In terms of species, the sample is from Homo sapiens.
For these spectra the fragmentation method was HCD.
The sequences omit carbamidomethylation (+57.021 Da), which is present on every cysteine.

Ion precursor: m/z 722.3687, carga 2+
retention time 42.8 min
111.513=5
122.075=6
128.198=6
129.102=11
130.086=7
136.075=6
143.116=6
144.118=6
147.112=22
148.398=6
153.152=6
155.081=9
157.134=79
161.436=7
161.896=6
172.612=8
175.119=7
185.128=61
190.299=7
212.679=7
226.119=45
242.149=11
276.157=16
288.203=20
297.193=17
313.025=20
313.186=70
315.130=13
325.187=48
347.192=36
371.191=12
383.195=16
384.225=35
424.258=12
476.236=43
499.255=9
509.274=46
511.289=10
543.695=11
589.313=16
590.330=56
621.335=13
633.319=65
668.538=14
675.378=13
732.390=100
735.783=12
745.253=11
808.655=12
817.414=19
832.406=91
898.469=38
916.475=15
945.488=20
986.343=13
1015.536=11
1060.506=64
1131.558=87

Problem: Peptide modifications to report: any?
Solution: Negative.

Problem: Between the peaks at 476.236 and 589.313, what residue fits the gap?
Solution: The gap comes to 113.077. The residue that fits is leucine or isoleucine (L/I), residue mass 113.084.

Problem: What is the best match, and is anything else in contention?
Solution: ALQADIDQLEAEK (confidence 99%)

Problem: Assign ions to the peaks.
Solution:
129.102  y1-H2O
130.086  y1-NH3
147.112  y1
157.134  a2
185.128  b2
242.149  int LQ
276.157  y2
313.186  b3
315.130  int QAD
347.192  y3
371.191  int QLE
384.225  b4
476.236  y4
499.255  b5
589.313  y5
832.406  y7
945.488  y8
1060.506  y9
1131.558  y10

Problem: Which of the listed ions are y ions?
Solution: y1, y2, y3, y4, y5, y7, y8, y9 and y10.